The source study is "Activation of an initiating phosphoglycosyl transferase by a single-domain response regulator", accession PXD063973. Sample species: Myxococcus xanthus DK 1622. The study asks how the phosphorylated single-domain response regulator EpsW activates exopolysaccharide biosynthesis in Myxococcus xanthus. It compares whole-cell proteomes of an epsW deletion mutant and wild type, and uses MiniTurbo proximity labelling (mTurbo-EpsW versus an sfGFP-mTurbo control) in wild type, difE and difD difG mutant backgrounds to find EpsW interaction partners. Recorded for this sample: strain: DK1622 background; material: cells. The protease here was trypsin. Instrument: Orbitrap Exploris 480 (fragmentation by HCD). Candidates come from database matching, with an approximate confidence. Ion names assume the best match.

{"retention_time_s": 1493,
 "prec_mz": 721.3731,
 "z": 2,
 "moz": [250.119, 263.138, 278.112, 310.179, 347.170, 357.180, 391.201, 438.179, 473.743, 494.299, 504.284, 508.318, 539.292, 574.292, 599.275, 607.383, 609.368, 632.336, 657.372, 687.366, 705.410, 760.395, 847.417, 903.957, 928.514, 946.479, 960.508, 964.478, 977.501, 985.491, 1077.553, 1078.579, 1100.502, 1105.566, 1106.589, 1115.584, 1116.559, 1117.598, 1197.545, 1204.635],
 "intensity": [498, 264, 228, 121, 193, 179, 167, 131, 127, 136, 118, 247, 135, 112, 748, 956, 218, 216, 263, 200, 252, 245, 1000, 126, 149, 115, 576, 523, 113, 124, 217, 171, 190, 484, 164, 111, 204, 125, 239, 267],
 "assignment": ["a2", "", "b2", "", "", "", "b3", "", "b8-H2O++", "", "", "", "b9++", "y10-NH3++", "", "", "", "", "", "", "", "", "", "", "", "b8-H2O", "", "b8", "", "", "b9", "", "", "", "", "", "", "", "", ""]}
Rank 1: NYLKDTTQIQAF
Posterior probability: 0.35
Measured neutral mass: 1440.732 Da